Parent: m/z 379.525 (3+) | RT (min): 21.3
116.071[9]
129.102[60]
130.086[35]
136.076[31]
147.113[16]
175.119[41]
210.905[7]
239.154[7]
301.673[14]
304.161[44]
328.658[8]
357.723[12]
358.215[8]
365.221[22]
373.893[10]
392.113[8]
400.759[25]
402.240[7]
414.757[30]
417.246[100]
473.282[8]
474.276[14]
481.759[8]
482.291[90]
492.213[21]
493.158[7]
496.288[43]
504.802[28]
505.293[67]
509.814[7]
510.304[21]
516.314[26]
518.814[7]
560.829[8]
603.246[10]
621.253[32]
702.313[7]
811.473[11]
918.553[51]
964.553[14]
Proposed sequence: KTM[Oxidation]DEVIER
P(correct): 0.99
PTMs: oxidation on M3
Molecular formula: C46H81N13O18S
Share of listed intensity explained: 31%
Bond coverage: 5 of 8
Protein's organism: Homo sapiens
Measured neutral mass: 1135.553 Da
Stretches of unproven order: K1-D4
Ions assigned: {"175.119": "y1", "304.161": "y2", "417.246": "y3", "516.314": "y4", "492.213": "b4", "621.253": "b5", "603.246": "b5-H2O", "702.313": "b6-H2O", "392.113": "M[Oxidation]DE internal", "493.158": "TM[Oxidation]DE internal"}

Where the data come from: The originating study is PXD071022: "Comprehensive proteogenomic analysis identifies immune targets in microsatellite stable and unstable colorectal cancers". The sample derives from Homo sapiens. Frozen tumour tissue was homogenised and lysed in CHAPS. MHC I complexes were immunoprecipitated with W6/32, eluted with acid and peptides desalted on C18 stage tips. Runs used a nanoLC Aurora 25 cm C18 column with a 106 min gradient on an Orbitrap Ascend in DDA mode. No enzymatic digestion preceded the measurement of these peptides. Instrument used: Orbitrap Ascend.